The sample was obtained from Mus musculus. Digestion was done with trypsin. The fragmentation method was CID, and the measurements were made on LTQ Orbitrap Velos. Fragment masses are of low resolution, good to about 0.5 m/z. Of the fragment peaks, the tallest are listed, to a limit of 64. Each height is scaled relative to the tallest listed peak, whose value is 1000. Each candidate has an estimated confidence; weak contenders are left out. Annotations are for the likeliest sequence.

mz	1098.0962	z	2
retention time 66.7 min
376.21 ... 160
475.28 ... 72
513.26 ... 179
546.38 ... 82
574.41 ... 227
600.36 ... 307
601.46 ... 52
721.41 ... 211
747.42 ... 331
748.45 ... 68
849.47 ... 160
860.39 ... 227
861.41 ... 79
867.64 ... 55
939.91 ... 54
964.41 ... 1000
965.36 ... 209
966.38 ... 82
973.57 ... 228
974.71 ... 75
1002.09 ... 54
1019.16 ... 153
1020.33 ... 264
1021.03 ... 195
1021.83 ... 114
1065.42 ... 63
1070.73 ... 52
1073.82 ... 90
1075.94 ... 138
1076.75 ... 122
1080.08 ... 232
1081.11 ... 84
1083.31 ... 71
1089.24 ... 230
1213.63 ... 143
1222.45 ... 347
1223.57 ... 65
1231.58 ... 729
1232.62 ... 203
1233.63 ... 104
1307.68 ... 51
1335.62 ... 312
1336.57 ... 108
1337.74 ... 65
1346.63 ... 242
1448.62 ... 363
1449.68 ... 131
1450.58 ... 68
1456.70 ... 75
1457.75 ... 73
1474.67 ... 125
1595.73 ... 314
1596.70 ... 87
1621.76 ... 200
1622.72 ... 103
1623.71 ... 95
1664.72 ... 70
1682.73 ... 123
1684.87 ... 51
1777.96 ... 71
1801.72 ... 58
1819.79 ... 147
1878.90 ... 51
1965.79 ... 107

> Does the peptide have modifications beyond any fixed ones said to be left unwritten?
Yes. On the peptide: a TMT 6/10/11-plex tag on the N-terminus and a TMT 6/10/11-plex tag on K15.

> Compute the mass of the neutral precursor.
2194.178 Da, from (m/z − 1.00728) × 2.

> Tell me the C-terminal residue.
K, lysine.

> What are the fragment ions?
m/z 376.21: y1
m/z 513.26: y2
m/z 600.36: y3
m/z 747.42: y4
m/z 860.39: y5
m/z 973.57: y6
m/z 1231.58: y8
m/z 1346.63: y9
m/z 1474.67: y10
m/z 1621.76: y11
m/z 1777.96: y13
m/z 1878.90: y14
m/z 939.91: y14 2+
m/z 475.28: b3
m/z 574.41: b4
m/z 721.41: b5
m/z 849.47: b6
m/z 964.41: b7
m/z 1222.45: b9
m/z 1335.62: b10
m/z 1448.62: b11
m/z 1595.73: b12
m/z 1682.73: b13
m/z 1819.79: b14
m/z 1213.63: y8-H2O
m/z 1456.70: y10-H2O
m/z 1664.72: b13-H2O
m/z 1801.72: b14-H2O
m/z 546.38: a4
m/z 1065.42: a8
m/z 1307.68: a10
m/z 1089.24: precursor-H2O 2+
m/z 601.46: y3 isotope
m/z 748.45: y4 isotope
m/z 861.41: y5 isotope
m/z 965.36: b7 isotope
m/z 974.71: y6 isotope
m/z 1223.57: b9 isotope
m/z 1232.62: y8 isotope
m/z 1336.57: b10 isotope
m/z 1449.68: b11 isotope
m/z 1596.70: b12 isotope
m/z 1622.72: y11 isotope

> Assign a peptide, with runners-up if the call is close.
1. [+229.1629]-STGVFQDEELLFSHK[+229.1629] (very strong)

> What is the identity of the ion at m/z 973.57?
m/z 973.57 represents y6, namely the last 6 residues (LLFSHK), charge 1+.

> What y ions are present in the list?
y1, y2, y3, y4, y5, y6, y8, y9, y10, y11, y13 and y14.